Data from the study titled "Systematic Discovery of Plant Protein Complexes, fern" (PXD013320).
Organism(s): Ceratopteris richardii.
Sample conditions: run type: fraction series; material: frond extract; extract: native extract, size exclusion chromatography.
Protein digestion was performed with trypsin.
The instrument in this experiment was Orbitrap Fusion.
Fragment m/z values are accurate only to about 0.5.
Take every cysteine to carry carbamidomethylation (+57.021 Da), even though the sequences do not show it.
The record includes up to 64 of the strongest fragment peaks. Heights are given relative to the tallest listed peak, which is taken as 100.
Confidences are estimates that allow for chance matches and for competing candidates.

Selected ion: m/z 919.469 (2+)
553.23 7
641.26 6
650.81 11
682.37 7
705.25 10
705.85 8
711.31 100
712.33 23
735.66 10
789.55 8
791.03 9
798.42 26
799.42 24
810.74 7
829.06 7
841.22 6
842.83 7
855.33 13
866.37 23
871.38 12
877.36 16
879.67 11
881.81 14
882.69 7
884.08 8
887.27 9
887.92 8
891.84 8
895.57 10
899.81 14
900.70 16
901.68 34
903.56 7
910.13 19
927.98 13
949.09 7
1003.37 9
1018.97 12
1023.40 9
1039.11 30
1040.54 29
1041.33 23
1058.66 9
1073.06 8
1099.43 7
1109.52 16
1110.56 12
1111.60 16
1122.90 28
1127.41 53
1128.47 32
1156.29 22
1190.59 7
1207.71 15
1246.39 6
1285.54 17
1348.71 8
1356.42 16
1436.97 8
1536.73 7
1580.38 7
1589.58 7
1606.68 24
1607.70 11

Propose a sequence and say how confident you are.
GLVVLAEDNESPPDVAGR (confidence 0.99)

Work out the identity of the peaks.
b6 = 553.23, b7 = 682.37, y7 = 711.31, y7 isotope = 712.33, y8 = 798.42, b10-NH3 or y10-H2O = 1023.40, b10 = 1040.54, a11 = 1099.43, b11-H2O = 1109.52, b11-H2O isotope = 1110.56, b11 = 1127.41, b11 isotope = 1128.47, y11 = 1156.29, y12 = 1285.54, y13 = 1356.42, b16-NH3 = 1589.58, b16 = 1606.68, b16 isotope = 1607.70

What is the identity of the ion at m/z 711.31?
The peak at m/z 711.31 is the ion y7, which here means the last 7 residues (PPDVAGR), charge 1+.